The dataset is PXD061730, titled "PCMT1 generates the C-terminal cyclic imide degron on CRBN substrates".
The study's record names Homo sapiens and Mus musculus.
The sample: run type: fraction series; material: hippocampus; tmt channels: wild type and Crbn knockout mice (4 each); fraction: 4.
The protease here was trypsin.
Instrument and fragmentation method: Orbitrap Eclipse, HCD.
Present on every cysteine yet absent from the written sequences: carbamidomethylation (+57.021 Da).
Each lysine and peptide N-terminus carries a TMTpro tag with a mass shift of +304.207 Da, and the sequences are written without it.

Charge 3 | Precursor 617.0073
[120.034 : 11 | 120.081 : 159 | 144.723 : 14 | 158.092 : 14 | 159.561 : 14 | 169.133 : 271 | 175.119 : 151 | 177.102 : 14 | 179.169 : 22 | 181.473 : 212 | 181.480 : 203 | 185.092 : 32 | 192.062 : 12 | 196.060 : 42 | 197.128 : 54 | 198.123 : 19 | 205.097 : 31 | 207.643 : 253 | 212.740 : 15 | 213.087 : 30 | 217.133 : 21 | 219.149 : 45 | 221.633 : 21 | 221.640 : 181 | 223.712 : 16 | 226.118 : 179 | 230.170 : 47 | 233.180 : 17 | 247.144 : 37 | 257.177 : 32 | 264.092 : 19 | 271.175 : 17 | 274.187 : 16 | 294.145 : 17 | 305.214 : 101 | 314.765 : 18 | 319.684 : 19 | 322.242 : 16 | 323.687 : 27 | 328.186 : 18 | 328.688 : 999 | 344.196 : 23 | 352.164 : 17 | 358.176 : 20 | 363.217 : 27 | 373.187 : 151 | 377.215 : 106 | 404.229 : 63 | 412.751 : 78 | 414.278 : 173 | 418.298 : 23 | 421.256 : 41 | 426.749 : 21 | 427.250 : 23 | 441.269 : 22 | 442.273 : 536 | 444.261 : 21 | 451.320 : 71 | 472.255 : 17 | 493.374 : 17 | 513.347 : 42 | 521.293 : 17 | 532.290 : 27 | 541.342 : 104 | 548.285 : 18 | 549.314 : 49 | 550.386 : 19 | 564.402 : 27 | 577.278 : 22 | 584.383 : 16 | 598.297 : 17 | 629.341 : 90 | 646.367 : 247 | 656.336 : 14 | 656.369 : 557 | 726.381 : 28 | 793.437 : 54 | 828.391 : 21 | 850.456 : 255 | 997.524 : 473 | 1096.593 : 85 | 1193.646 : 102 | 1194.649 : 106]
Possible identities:
1. HVDPVFGFPQFVR: secure
Modifications: only the fixed ones | Chemical formula: C83[13C]7H130N20[15N]2O20 | Precursor error: -0.4 ppm | Protein match: Ribonuclease H2 subunit A (Rnaseh2a, Q9CWY8) | Position in protein: 224-236 | Organism: Mus musculus | Neutral mass: 1848.000 Da
Marked peaks:
m/z 175.119: y1
m/z 274.187: y2
m/z 421.256: y3
m/z 549.314: y4
m/z 646.367: y5
m/z 323.687: y5²⁺
m/z 793.437: y6
m/z 850.456: y7
m/z 997.524: y8
m/z 1096.593: y9
m/z 1193.646: y10
m/z 442.273: b1
m/z 221.640: b1²⁺
m/z 541.342: b2
m/z 271.175: b2²⁺
m/z 656.369: b3
m/z 328.688: b3²⁺
m/z 377.215: b4²⁺
m/z 426.749: b5²⁺
m/z 158.092: y1-NH3
m/z 404.229: y3-NH3
m/z 532.290: y4-NH3
m/z 629.341: y5-NH3
m/z 319.684: b3-H2O²⁺
m/z 414.278: a1
m/z 513.347: a2
m/z 169.133: int(PV-CO)
m/z 177.102: int(FG-CO)
m/z 185.092: int(DP-CO)
m/z 197.128: int(PV)
m/z 198.123: int(PQ-CO)
m/z 205.097: int(FG)
m/z 213.087: int(DP)
m/z 219.149: int(VF-CO)
m/z 226.118: int(PQ)
m/z 247.144: int(VF)
m/z 344.196: int(PVF)
m/z 352.164: int(FGF)
m/z 373.187: int(FPQ)
m/z 472.255: int(PQFV)
m/z 548.285: int(PVFGF)
m/z 120.081: immonium F
m/z 305.214: tag ion
m/z 427.250: b5²⁺+i
m/z 1194.649: y10+i